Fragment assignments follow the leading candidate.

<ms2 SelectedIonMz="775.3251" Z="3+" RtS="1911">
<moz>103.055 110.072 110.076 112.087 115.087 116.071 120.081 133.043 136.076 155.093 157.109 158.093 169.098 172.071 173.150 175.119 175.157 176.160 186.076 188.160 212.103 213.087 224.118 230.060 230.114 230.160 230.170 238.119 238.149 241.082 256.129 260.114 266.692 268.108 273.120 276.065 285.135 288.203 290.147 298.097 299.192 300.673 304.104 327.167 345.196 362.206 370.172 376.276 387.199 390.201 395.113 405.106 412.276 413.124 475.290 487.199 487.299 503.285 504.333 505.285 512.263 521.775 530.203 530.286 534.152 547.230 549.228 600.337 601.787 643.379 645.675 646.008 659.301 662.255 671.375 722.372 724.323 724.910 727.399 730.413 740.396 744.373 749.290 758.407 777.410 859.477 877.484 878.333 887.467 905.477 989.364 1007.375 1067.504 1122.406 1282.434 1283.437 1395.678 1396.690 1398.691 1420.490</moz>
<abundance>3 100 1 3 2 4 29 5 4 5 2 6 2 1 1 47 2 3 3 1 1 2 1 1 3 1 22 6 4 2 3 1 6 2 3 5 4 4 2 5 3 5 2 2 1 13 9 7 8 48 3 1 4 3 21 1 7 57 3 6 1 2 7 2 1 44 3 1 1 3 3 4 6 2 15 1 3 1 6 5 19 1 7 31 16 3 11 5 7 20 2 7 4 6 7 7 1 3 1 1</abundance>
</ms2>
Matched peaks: y1 at 175.12, y2 at 290.15, y3 at 387.20, y4 at 547.23, y5 at 662.26, y6 at 749.29, y7 at 878.33, y8 at 1007.38, y9 at 1122.41, y10 at 1282.43, b1 at 390.20, b2 at 503.29, b3 at 600.34, b4 at 671.38, b5 at 758.41, b6 at 905.48, b7++ at 521.78, b8++ at 601.79, b9++ at 659.30, y1-H2O at 157.11, y1-NH3 at 158.09, y2-NH3 at 273.12, y3-NH3 at 370.17, y4-NH3 at 530.20, y8-H2O at 989.36, b5-H2O at 740.40, b6-H2O at 887.47, a1 at 362.21, a2 at 475.29, a4 at 643.38, a5 at 730.41, a6 at 877.48, PA internal at 169.10, PD internal at 213.09, PAS-H2O internal at 238.12, PAS internal at 256.13, C[+57.0215]D internal at 276.07, FH internal at 285.14, HC[+57.0215] internal at 298.10, C[+57.0215]DE internal at 405.11, HC[+57.0215]D internal at 413.12, C[+57.0215]DEE internal at 534.15, Imm-H at 110.07, Imm-R-NH3 at 112.09, Imm-F at 120.08, Imm-C(cam) at 133.04, cleaved tag at 230.17, y10 13C at 1283.44
What it could be:
  [+229.1629]-C[+57.0215]IPASFHC[+57.0215]DEESDC[+57.0215]PDR (prob. 99%)
Modified residues: a TMT 6/10/11-plex tag on the N-terminus, carbamidomethylation on C1, carbamidomethylation on C8 and carbamidomethylation on C14
Calculated mass: 2322.9507 Da
Mass error: +1.2 ppm
Matched intensity: 80%
Bond coverage: 16 of 16
Source protein: Basement membrane-specific heparan sulfate proteoglycan core protein (Hspg2, Q05793)
Position in protein: 381-397
Organism: Mus musculus
Precursor neutral mass: 2322.953 Da
Stretches of unproven order: none

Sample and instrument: The sample was sourced from Mus musculus. Recorded for this sample: strain: C57BL/6 background; material: tibialis anterior muscle; health: mixed: healthy and Duchenne muscular dystrophy models; time: 80 weeks of age; multiplexed genotypes: wild type, mdx, mdx52 (3 mice each); fraction: IEF fraction 25. Digest: trypsin. MS/MS on Q Exactive, fragmentation by HCD.